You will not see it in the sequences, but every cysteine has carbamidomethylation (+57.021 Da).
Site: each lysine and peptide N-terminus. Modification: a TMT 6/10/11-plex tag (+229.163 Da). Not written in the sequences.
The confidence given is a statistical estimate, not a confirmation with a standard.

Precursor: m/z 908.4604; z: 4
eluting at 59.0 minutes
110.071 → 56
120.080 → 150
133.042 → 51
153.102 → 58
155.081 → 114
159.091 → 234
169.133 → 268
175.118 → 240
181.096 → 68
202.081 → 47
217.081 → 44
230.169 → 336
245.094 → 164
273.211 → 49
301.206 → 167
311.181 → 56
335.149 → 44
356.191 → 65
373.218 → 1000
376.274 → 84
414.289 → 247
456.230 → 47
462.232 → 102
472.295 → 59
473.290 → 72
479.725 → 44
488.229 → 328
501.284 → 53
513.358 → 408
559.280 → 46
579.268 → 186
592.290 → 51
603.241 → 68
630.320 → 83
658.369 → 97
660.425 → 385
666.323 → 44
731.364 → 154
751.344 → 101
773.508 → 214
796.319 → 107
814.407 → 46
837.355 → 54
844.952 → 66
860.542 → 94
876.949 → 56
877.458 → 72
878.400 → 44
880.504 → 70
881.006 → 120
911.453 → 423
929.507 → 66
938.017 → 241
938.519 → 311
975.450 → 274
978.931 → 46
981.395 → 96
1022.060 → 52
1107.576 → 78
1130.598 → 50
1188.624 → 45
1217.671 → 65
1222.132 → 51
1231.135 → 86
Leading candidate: ALVFLSNQDGQKDPASEGSGPVPM[+15.9949]TAADPTR
Probability correct: 0.99
Competing matches: -
Calculated monoisotopic mass: 3629.8401 Da; Precursor error: -7.6 ppm; Intensity explained: 77%; Backbone bonds with an ion: 18 of 30; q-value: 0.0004; Protein's organism: Mus musculus; Stretches of unproven order: N7-D9, G10-K12, P14-A15, E17-V22, A27-D28, P29-T30
Assignments: {"y1": 175.118, "y3": 373.218, "y5": 559.280, "y6": 630.320, "y7": 731.364, "y8": 878.400, "y9": 975.450, "y9++": 488.229, "y15++": 751.344, "b1": 301.206, "b2": 414.289, "b3": 513.358, "b4": 660.425, "b5": 773.508, "b6": 860.542, "b9": 1217.671, "b12++": 880.504, "b13++": 938.017, "b15++": 1022.060, "y3-NH3": 356.191, "y8-CH4SO": 814.407, "y9-CH4SO": 911.453, "y9-CH4SO++": 456.230, "y11-CH4SO": 1107.576, "b13-NH3++": 929.507, "b20-NH3++": 1222.132, "a1": 273.211, "internal-GP": 155.081, "internal-SN": 202.081, "internal-SE": 217.081, "internal-PM[+15.9949]": 245.094, "internal-FLSN": 462.232, "internal-KD": 473.290, "internal-PM[+15.9949]TAAD": 603.241, "internal-DGQK": 658.369, "immonium F": 120.080, "tag ion": 230.169, "b12++ M+1": 881.006, "b13++ M+1": 938.519}

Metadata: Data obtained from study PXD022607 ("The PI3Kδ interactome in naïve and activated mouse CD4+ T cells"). Sampled organism(s): Mus musculus. Sample details: material: CD4+ T cell blasts; extract: streptavidin affinity purification; mixed: p110δ-AviTag vs control pull-down, unstimulated vs TCR-stimulated. The peptides come from proteins digested with trypsin. For these measurements the instrument was Q Exactive Plus and fragmentation was done by HCD.